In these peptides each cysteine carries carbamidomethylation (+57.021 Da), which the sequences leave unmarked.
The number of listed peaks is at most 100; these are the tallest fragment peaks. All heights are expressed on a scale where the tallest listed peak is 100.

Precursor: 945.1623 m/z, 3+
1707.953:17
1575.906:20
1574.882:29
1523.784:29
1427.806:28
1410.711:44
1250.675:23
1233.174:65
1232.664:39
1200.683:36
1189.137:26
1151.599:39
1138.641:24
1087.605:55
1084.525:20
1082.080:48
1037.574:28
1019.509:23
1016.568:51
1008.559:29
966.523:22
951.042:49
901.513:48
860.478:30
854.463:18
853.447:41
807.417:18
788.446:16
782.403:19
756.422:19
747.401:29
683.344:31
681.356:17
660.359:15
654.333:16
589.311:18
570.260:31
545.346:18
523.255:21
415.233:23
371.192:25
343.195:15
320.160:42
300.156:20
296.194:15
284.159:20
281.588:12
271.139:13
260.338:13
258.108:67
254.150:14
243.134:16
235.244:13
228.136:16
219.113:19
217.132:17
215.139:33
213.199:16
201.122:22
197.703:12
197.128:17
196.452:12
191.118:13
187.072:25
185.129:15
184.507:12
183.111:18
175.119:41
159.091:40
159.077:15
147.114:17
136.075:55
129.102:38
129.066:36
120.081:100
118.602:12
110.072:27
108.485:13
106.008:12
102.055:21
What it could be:
  AFTLYSLMQAALLCVNAIAVLHEER [99%]
Modified residues: only the fixed ones | Elemental formula: C127H205N33O36S2 | Monoisotopic mass: 2832.4666 Da | Precursor error: -0.6 ppm | Matched intensity: 35% | Bonds covered: 14 of 24 | From protein: Immediate early response 3-interacting protein 1 (Ier3ip1, Q9CR20) | Protein positions: 2-26 | Order not shown by the fragments: A1-F2, L4-S6, L7-A10, A11-L12, V20-L21, H22-E24
Assigned peaks: imm(E) (102.055) | imm(H) (110.072) | imm(F) (120.081) | imm(Y) (136.075) | y(1) (175.119) | a(2) (191.118) | b(2) (219.113) | internal-QAA (271.139) | b(3) (320.160) | b(4)-18 (415.233) | y(4) (570.260) | b(6) (683.344) | y(6) (782.403) | y(7) (853.447) | y(15)^2+ (854.463) | y(8) (966.523) | y(9) (1037.574) | y(10) (1151.599) | y(11)-18 (1232.664) | y(11) (1250.675) | y(12) (1410.711) | y(13) (1523.784) | y(15) (1707.953)
Apparently also in the isolation window: AGELSTLFDVGGIFGGILAGVISDRLEK [z=3] - b(2) (129.066) | y(1) (147.114) | b(3) (258.108) | b(4) (371.192) | y(6) (747.401) | y(7) (860.478) | y(9) (1016.568) | y(10) (1087.605) | y(11) (1200.683) | y(15) (1574.882)

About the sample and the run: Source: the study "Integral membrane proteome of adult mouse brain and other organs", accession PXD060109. Sample: Mus musculus. Conditions of this sample: genotype: wild type; material: lung; extract: integral membrane fraction (carbonate-extracted); time: adult. The digestion used trypsin.